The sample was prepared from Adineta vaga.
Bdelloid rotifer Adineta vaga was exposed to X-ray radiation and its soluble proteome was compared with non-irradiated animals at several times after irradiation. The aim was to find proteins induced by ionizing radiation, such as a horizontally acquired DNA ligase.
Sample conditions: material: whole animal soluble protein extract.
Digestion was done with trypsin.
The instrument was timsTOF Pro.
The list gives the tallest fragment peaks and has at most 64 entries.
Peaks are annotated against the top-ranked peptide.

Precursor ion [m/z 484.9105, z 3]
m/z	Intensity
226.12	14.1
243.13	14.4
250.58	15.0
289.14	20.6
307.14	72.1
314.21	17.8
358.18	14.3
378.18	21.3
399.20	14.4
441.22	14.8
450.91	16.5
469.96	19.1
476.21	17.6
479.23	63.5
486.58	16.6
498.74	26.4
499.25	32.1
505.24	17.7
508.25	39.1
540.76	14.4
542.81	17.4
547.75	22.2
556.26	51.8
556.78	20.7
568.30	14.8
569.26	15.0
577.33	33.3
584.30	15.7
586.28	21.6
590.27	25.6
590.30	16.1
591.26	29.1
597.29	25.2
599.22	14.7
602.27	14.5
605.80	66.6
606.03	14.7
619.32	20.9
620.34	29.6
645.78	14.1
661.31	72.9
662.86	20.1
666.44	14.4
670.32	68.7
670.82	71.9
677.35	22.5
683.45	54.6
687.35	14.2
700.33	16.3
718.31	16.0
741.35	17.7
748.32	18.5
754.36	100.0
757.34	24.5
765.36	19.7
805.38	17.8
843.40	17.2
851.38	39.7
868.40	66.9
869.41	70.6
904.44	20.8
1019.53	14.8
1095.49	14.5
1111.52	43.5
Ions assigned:
| m/z | ion |
|---|---|
| 307.14 | y2 |
| 378.18 | y3 |
| 479.23 | y4 |
| 754.36 | y6 |
| 868.40 | y7 |
| 1111.52 | y9 |
| 556.26 | y9(2+) |
| 605.80 | y10(2+) |
| 670.32 | y11(2+) |
| 243.13 | b2 |
| 289.14 | y2-H2O |
| 590.27 | y5-NH3 |
| 851.38 | y7-NH3 |
| 547.75 | y9-NH3(2+) |
| 597.29 | y10-NH3(2+) |
| 661.31 | y11-H2O(2+) |
| 568.30 | b5-NH3 |
| 314.21 | a3 |
| 505.24 | internal DKNF |
| 670.82 | y11(2+)+i |
| 869.41 | y7+i |
Peptide call: IEVDKNFQTAC(cam)K
ID confidence: firm
Runners-up: none in contention
Modifications: carbamidomethylation on C11 | Precursor mass error: +1.2 ppm | Explained intensity: 53% | Bonds covered: 8 of 11 | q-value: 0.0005 | Measured neutral mass: 1451.710 Da | Order taken from the database: D4-K5, F7-Q8, C11-K12